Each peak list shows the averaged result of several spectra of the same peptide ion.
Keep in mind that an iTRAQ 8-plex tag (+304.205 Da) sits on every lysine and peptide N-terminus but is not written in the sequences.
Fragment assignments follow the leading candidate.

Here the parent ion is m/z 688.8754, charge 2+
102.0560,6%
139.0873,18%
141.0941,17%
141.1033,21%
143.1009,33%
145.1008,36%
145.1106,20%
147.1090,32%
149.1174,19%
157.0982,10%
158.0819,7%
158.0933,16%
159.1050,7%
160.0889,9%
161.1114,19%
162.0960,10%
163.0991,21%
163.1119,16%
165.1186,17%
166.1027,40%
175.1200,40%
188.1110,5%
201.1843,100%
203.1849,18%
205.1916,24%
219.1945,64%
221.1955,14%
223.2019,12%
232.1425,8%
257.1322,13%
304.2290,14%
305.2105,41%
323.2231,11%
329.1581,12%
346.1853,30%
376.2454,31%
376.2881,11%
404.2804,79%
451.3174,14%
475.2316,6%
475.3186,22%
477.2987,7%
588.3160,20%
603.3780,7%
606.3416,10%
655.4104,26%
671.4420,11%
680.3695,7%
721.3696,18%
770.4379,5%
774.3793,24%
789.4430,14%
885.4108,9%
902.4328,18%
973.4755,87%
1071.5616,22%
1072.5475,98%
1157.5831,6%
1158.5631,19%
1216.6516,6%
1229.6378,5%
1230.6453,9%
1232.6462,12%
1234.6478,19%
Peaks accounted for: imm(E) = 102.0560, y1-NH3+ = 158.0933, y1+ = 175.1200, y2+ = 232.1425, whole tag = 305.2105, y3-NH3+ = 329.1581, y3+ = 346.1853, a1+ = 376.2881, b1+ = 404.2804, y4+ = 475.2316, b2+ = 475.3186, y5+ = 588.3160, b3+ = 603.3780, prec-NH3++ = 680.3695, y7+ = 774.3793, b5+ = 789.4430, y8-NH3+ = 885.4108, y8+ = 902.4328, y9+ = 973.4755
Top candidate: VAQGELENGR - 99%
PTMs: only the fixed ones; Formula: C50[13C]7H97N18[15N]O20; Monoisotopic mass: 1375.7362 Da; Intensity explained: 33%; Cleavages seen: 8 of 9; Source protein: Aminopeptidase N (pepN, P04825); Position in protein: 162-171; Protein's organism: Escherichia coli; Residues whose order the peaks leave open: G4-E5

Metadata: The sample was sourced from Escherichia coli. Ion dissociation was performed by HCD.